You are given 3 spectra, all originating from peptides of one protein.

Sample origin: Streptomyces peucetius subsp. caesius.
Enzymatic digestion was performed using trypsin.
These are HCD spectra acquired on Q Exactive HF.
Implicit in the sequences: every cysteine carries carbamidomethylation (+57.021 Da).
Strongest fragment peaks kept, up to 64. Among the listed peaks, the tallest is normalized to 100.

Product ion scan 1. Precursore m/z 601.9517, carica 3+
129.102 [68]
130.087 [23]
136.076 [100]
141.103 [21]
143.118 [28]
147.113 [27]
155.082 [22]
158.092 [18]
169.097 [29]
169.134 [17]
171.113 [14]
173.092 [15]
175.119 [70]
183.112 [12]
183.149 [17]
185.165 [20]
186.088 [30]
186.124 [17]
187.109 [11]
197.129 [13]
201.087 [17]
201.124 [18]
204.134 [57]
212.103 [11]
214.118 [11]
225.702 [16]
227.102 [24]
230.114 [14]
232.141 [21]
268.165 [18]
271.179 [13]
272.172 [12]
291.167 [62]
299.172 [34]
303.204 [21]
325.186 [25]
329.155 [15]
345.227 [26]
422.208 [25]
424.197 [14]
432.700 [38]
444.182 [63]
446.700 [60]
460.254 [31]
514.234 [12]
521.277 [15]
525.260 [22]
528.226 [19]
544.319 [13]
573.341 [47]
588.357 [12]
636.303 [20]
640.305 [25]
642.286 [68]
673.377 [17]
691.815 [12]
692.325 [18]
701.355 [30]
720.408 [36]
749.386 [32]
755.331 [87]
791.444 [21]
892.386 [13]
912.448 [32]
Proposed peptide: DGRDPVDHYLDVMSGK
Certainty: 0.99
Explained peaks:
129.102 [68] <y(1)-H2O>
130.087 [23] <y(1)-NH3>
136.076 [100] <imm. Y>
141.103 [21] <unknown>
143.118 [28] <unknown>
147.113 [27] <y(1)>
155.082 [22] <unknown>
158.092 [18] <unknown>
169.097 [29] <unknown>
169.134 [17] <internal PV-CO>
171.113 [14] <unknown>
173.092 [15] <unknown>
175.119 [70] <unknown>
183.112 [12] <unknown>
183.149 [17] <unknown>
185.165 [20] <unknown>
186.088 [30] <unknown>
186.124 [17] <y(2)-H2O>
187.109 [11] <y(2)-NH3>
197.129 [13] <internal PV>
201.087 [17] <unknown>
201.124 [18] <unknown>
204.134 [57] <y(2)>
212.103 [11] <unknown>
214.118 [11] <unknown>
225.702 [16] <unknown>
227.102 [24] <unknown>
230.114 [14] <unknown>
232.141 [21] <unknown>
268.165 [18] <unknown>
271.179 [13] <unknown>
272.172 [12] <unknown>
291.167 [62] <y(3)>
299.172 [34] <unknown>
303.204 [21] <unknown>
325.186 [25] <unknown>
329.155 [15] <b(3)>
345.227 [26] <unknown>
422.208 [25] <y(4)>
424.197 [14] <unknown>
432.700 [38] <unknown>
444.182 [63] <b(4)>
446.700 [60] <b(8) 2+>
460.254 [31] <unknown>
514.234 [12] <unknown>
521.277 [15] <y(5)>
525.260 [22] <y(9) 2+>
528.226 [19] <b(9) 2+>
544.319 [13] <unknown>
573.341 [47] <unknown>
588.357 [12] <unknown>
636.303 [20] <y(6)>
640.305 [25] <b(6)>
642.286 [68] <b(11) 2+>
673.377 [17] <unknown>
691.815 [12] <b(12) 2+>
692.325 [18] <unknown>
701.355 [30] <unknown>
720.408 [36] <unknown>
749.386 [32] <y(7)>
755.331 [87] <b(7)>
791.444 [21] <unknown>
892.386 [13] <b(8)>
912.448 [32] <y(8)>

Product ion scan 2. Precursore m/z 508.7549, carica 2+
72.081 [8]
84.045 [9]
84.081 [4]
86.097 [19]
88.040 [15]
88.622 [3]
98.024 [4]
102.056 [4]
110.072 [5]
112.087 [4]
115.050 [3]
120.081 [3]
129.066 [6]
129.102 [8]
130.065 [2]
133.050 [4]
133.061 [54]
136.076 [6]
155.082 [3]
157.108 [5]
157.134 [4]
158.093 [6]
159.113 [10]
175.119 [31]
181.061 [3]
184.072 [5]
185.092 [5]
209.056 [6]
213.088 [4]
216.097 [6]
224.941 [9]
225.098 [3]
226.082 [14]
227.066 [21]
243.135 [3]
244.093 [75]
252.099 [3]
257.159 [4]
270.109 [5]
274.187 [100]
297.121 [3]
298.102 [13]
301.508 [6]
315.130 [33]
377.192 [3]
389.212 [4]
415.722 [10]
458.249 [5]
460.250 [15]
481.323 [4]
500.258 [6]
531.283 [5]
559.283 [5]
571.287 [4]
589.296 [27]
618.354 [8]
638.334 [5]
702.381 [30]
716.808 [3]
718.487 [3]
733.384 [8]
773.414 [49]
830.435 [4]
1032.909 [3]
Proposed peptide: DQALEADVR
Certainty: 0.99
Explained peaks:
72.081 [8] <imm. V>
84.045 [9] <imm. E-H2O>
84.081 [4] <unknown>
86.097 [19] <imm. L/I>
88.040 [15] <a(1)>
88.622 [3] <unknown>
98.024 [4] <unknown>
102.056 [4] <imm. E>
110.072 [5] <unknown>
112.087 [4] <imm. R-NH3>
115.050 [3] <unknown>
120.081 [3] <unknown>
129.066 [6] <unknown>
129.102 [8] <unknown>
130.065 [2] <unknown>
133.050 [4] <unknown>
133.061 [54] <unknown>
136.076 [6] <unknown>
155.082 [3] <unknown>
157.108 [5] <y(1)-H2O>
157.134 [4] <unknown>
158.093 [6] <y(1)-NH3>
159.113 [10] <unknown>
175.119 [31] <y(1)>
181.061 [3] <unknown>
184.072 [5] <unknown>
185.092 [5] <unknown>
209.056 [6] <unknown>
213.088 [4] <unknown>
216.097 [6] <a(2)>
224.941 [9] <unknown>
225.098 [3] <unknown>
226.082 [14] <b(2)-H2O>
227.066 [21] <b(2)-NH3>
243.135 [3] <internal LE>
244.093 [75] <b(2)>
252.099 [3] <unknown>
257.159 [4] <y(2)-NH3>
270.109 [5] <unknown>
274.187 [100] <y(2)>
297.121 [3] <b(3)-H2O>
298.102 [13] <b(3)-NH3>
301.508 [6] <unknown>
315.130 [33] <b(3)>
377.192 [3] <unknown>
389.212 [4] <y(3)>
415.722 [10] <unknown>
458.249 [5] <unknown>
460.250 [15] <y(4)>
481.323 [4] <unknown>
500.258 [6] <unknown>
531.283 [5] <unknown>
559.283 [5] <unknown>
571.287 [4] <y(5)-H2O>
589.296 [27] <y(5)>
618.354 [8] <unknown>
638.334 [5] <unknown>
702.381 [30] <y(6)>
716.808 [3] <unknown>
718.487 [3] <unknown>
733.384 [8] <unknown>
773.414 [49] <y(7)>
830.435 [4] <unknown>
1032.909 [3] <unknown>

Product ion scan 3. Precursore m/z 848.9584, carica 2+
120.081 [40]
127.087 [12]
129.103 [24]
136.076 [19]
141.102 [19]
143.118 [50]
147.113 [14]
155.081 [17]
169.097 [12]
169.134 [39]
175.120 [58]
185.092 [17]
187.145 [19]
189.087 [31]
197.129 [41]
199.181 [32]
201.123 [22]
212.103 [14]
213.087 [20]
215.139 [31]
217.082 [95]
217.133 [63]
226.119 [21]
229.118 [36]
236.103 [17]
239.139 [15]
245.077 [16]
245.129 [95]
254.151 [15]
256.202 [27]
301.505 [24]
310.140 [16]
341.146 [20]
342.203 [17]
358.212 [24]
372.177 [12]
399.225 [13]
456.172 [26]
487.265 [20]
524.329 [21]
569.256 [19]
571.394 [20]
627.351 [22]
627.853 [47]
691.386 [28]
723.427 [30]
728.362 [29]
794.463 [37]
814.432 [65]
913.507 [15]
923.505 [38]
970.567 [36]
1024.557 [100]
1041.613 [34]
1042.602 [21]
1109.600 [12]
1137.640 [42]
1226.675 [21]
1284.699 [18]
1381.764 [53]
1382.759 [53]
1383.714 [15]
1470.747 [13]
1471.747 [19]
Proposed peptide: SEVPFITEAAQHLVR
Certainty: 0.99
Explained peaks:
120.081 [40] <imm. F>
127.087 [12] <unknown>
129.103 [24] <unknown>
136.076 [19] <unknown>
141.102 [19] <unknown>
143.118 [50] <unknown>
147.113 [14] <unknown>
155.081 [17] <unknown>
169.097 [12] <unknown>
169.134 [39] <unknown>
175.120 [58] <y(1)>
185.092 [17] <unknown>
187.145 [19] <unknown>
189.087 [31] <a(2)>
197.129 [41] <unknown>
199.181 [32] <unknown>
201.123 [22] <unknown>
212.103 [14] <unknown>
213.087 [20] <unknown>
215.139 [31] <unknown>
217.082 [95] <b(2)>
217.133 [63] <unknown>
226.119 [21] <unknown>
229.118 [36] <unknown>
236.103 [17] <unknown>
239.139 [15] <unknown>
245.077 [16] <unknown>
245.129 [95] <unknown>
254.151 [15] <unknown>
256.202 [27] <unknown>
301.505 [24] <unknown>
310.140 [16] <unknown>
341.146 [20] <unknown>
342.203 [17] <unknown>
358.212 [24] <internal PFI>
372.177 [12] <unknown>
399.225 [13] <unknown>
456.172 [26] <unknown>
487.265 [20] <unknown>
524.329 [21] <y(4)>
569.256 [19] <unknown>
571.394 [20] <unknown>
627.351 [22] <unknown>
627.853 [47] <unknown>
691.386 [28] <y(12) 2+>
723.427 [30] <y(6)>
728.362 [29] <unknown>
794.463 [37] <y(7)>
814.432 [65] <unknown>
913.507 [15] <unknown>
923.505 [38] <y(8)>
970.567 [36] <unknown>
1024.557 [100] <y(9)>
1041.613 [34] <unknown>
1042.602 [21] <unknown>
1109.600 [12] <unknown>
1137.640 [42] <y(10)>
1226.675 [21] <unknown>
1284.699 [18] <y(11)>
1381.764 [53] <y(12)>
1382.759 [53] <y(12) isotope>
1383.714 [15] <unknown>
1470.747 [13] <unknown>
1471.747 [19] <unknown>

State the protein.
Polyprenyl synthetase family protein (OGH68_21310, A0ABY6IDF1).

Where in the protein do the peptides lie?
DQALEADVR (13-21), SEVPFITEAAQHLVR (37-51), DGRDPVDHYLDVMSGK (164-179).

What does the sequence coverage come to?
Covered residues: 40/336 (12%).